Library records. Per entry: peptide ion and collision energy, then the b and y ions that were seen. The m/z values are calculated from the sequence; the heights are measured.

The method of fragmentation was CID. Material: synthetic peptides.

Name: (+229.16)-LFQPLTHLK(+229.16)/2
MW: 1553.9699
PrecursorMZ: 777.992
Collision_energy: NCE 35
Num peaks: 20
343.25 21 b1
376.28 23 y1
469.31 5 y6(2+)
489.36 24 y2
490.32 31 b2
533.33 3 y7(2+)
590.36 15 b8(2+)
606.87 4 y8(2+)
618.38 71 b3
626.42 19 y3
715.43 3 b4
727.47 17 y4
828.52 11 b5
840.55 4 y5
929.57 15 b6
937.60 100 y6
1065.66 7 y7
1066.62 19 b7
1179.71 15 b8
1212.73 29 y8

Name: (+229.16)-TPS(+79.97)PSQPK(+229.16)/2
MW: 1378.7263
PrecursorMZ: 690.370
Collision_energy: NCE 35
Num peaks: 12
331.22 29 b1
376.28 5 y1
428.27 2 b2
473.33 56 y2
476.74 9 y6(2+)
525.27 7 y7(2+)
595.27 9 b3
601.39 8 y3
785.47 100 y5
907.41 9 b6
952.47 11 y6
1049.52 22 y7

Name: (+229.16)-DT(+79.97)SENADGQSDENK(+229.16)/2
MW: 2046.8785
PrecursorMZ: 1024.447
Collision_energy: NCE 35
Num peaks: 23
345.20 5 b1
376.28 2 y1
490.32 3 y2
526.21 10 b2
619.36 13 y3
734.39 2 y4
742.29 4 b4
821.42 4 y5
852.35 1 y13(2+)
856.33 7 b5
927.37 9 b6
949.48 4 y6
1006.50 100 y7
1042.39 27 b7
1121.53 4 y8
1192.56 7 y9
1227.47 2 b9
1306.61 7 y10
1429.53 8 b11
1522.68 21 y12
1558.57 2 b12
1672.62 1 b13
1703.70 4 y13

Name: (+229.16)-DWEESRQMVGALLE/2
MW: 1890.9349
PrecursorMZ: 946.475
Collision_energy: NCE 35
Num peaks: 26
345.20 9 b1
502.29 1 y5
531.28 2 b2
580.78 3 b7(2+)
646.30 9 b8(2+)
660.32 10 b3
695.83 13 b9(2+)
724.35 18 b10(2+)
759.86 72 b11(2+)
789.36 16 b4
816.41 100 b12(2+)
860.45 3 y8
872.95 81 b13(2+)
876.39 4 b5
1016.56 3 y9
1032.49 3 b6
1103.59 15 y10
1160.55 2 b7
1232.63 7 y11
1291.59 2 b8
1361.67 3 y12
1390.66 6 b9
1447.68 2 b10
1518.72 4 b11
1547.75 12 y13
1631.80 3 b12

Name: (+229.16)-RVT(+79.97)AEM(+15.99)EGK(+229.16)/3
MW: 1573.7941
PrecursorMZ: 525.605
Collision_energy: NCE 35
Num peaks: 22
193.64 4 b1(2+)
243.17 1 b2(2+)
333.68 16 b3(2+)
355.19 7 y4(2+)
369.20 4 b4(2+)
376.28 10 y1
386.27 3 b1
419.71 11 y5(2+)
433.30 100 y2
455.23 6 y6(2+)
485.34 4 b2
507.24 36 b6(2+)
545.74 2 y7(2+)
562.34 36 y3
571.76 24 b7(2+)
600.27 5 b8(2+)
666.35 2 b3
709.38 29 y4
737.39 1 b4
838.42 8 y5
866.43 2 b5
909.45 14 y6

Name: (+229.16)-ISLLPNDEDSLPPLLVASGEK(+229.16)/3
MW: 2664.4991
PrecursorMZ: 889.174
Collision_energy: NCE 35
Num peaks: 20
343.25 2 b1
376.28 12 y1
505.32 14 y2
571.85 6 y9(2+)
620.38 100 y10(2+)
649.37 31 y4
656.45 35 b4
720.41 19 y5
753.51 5 b5
819.48 13 y6
867.55 6 b6
932.56 4 y7
982.58 2 b7
1111.62 2 b8
1142.70 3 y9
1226.65 1 b9
1239.75 51 y10
1313.68 3 b10
1426.76 73 b11
1733.95 1 b14

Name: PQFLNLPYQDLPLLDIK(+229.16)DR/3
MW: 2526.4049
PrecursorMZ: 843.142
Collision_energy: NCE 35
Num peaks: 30
373.19 7 b3
380.75 4 y4(2+)
438.26 1 y5(2+)
486.27 7 b4
494.80 1 y6(2+)
551.35 1 y7(2+)
599.87 6 y8(2+)
600.31 7 b5
647.40 3 y3
656.41 20 y9(2+)
713.40 24 b6
760.49 10 y4
777.96 5 y11(2+)
810.45 28 b7
859.49 5 y12(2+)
875.51 2 y5
908.01 100 y13(2+)
964.56 16 y14(2+)
973.51 2 b8
988.60 1 y6
1021.58 47 y15(2+)
1078.12 28 y16(2+)
1101.68 2 y7
1151.65 61 y17(2+)
1177.15 9 b18(2+)
1198.74 7 y8
1216.60 6 b10
1311.82 2 y9
1329.68 1 b11
1767.93 1 b15

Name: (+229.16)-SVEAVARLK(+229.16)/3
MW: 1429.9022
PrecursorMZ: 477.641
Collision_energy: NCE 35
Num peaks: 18
188.64 2 y1(2+)
317.20 6 b1
323.23 3 y3(2+)
358.75 6 y4(2+)
376.28 51 y1
408.29 2 y5(2+)
416.27 8 b2
443.81 100 y6(2+)
489.36 46 y2
508.33 9 y7(2+)
528.32 7 b8(2+)
545.31 56 b3
557.86 12 y8(2+)
616.35 45 b4
715.42 26 b5
716.50 11 y4
786.46 9 b6
886.60 1 y6

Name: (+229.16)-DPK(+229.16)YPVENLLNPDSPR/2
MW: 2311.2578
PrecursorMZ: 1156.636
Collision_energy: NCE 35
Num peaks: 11
359.20 3 y3
571.28 2 y5
962.57 2 b4
984.54 100 y15(2+)
1025.54 2 y9
1350.70 4 y12
1513.76 2 y13
1514.86 1 b9
1741.99 2 b11
1954.07 5 b13
1968.08 4 y15

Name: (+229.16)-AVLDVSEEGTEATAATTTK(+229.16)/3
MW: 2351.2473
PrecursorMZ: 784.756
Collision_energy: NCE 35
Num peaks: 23
375.73 2 y5(2+)
376.28 65 y1
400.28 2 b2
461.77 2 y7(2+)
477.32 100 y2
561.81 2 y9(2+)
578.37 41 y3
628.39 4 b4
679.42 41 y4
705.37 4 y12(2+)
727.46 17 b5
750.46 41 y5
769.89 15 y13(2+)
813.41 2 y14(2+)
814.49 4 b6
821.49 9 y6
920.45 20 y16(2+)
922.54 7 y7
943.53 11 b7
993.58 7 y8
1072.57 9 b8
1359.68 4 b11
1430.72 2 b12

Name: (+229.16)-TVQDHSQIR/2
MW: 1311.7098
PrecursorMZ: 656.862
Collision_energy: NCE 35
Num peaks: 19
252.15 3 y4(2+)
331.22 7 b1
405.72 3 b5(2+)
416.26 1 y3
430.29 5 b2
449.24 3 b6(2+)
503.29 4 y4
513.26 10 b7(2+)
558.34 7 b3
569.81 6 b8(2+)
640.35 100 y5
673.37 81 b4
755.38 4 y6
810.43 5 b5
883.44 6 y7
897.46 1 b6
982.51 7 y8
1025.52 3 b7
1138.61 5 b8

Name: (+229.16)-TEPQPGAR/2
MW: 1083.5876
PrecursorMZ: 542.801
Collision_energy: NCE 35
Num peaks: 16
175.12 11 y1
200.62 1 y4(2+)
246.16 1 y2
303.18 6 y3
313.17 3 y6(2+)
331.22 12 b1
400.23 17 y4
460.26 89 b2
528.29 12 y5
557.31 4 b3
625.34 100 y6
685.37 58 b4
754.38 12 y7
782.42 1 b5
839.45 5 b6
910.48 21 b7

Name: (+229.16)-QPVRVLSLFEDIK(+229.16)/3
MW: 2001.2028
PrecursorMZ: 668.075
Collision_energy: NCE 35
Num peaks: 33
355.73 6 b4(2+)
358.23 24 b1
376.28 27 y1
405.26 2 b5(2+)
440.75 2 y5(2+)
461.81 6 b6(2+)
489.36 94 y2
497.29 4 y6(2+)
505.32 8 b7(2+)
540.81 1 y7(2+)
554.35 4 b3
561.86 18 b8(2+)
597.35 2 y8(2+)
604.39 33 y3
635.40 22 b9(2+)
646.89 6 y9(2+)
699.92 39 b10(2+)
724.94 3 y10(2+)
733.43 20 y4
757.43 100 b11(2+)
774.47 1 y11(2+)
813.97 19 b12(2+)
823.00 92 y12(2+)
880.50 23 y5
922.60 61 b6
993.58 5 y6
1009.64 2 b7
1080.61 4 y7
1122.72 5 b8
1193.70 2 y8
1269.79 2 b9
1292.77 1 y9
1513.86 3 b11